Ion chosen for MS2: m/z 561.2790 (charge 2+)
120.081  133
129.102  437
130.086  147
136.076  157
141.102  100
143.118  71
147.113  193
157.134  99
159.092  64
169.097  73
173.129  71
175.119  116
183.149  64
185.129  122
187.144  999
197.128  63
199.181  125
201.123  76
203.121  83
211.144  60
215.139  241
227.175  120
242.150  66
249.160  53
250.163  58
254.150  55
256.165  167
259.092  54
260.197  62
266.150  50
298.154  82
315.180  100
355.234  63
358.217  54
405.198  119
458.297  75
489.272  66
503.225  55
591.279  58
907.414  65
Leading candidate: TITSQWKEE (0.55)
Neutral mass: 1120.543 Da
Interpreted peaks:
| m/z | ion |
|---|---|
| 159.092 | immonium W |
| 187.144 | a2 |
| 197.128 | b2-H2O |
| 215.139 | b2 |
| 259.092 | y2-H2O |
| 405.198 | y3 |
| 503.225 | int. TSQW |
| 591.279 | y4 |
| 907.414 | y7 |

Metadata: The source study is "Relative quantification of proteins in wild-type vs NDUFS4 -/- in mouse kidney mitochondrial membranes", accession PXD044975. The sample derives from Mus musculus. The proteins had been digested by trypsin. The spectra come from Q Exactive HF, and fragmentation was by HCD.